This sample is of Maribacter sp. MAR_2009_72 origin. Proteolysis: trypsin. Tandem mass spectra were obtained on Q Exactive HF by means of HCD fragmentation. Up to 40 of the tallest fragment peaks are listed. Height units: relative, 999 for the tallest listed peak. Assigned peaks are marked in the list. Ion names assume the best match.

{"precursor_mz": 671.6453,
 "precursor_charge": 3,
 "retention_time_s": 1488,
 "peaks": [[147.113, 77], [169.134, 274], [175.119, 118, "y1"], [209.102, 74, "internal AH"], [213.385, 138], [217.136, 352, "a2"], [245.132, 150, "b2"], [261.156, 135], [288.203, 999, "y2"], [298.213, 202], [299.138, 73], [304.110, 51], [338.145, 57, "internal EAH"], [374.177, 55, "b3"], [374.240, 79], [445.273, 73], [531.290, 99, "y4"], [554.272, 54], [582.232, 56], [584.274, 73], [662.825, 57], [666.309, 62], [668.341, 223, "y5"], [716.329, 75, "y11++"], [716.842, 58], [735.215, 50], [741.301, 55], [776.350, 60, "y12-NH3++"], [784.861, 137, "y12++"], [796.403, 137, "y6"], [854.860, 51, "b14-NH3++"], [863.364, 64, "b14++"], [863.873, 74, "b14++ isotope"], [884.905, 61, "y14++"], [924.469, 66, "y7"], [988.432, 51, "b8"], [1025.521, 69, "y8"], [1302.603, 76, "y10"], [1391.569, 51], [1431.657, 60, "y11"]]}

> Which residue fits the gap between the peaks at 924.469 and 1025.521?
Gap of 101.052 observed, consistent with residue mass 101.048 for threonine (T).

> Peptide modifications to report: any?
No modifications to list.

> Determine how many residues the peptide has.
A total of 16 residues.

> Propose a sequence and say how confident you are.
IMEAHENYTQQHQDIR
Posterior probability: 99%

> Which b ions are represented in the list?
b2, b3, b8 and b14.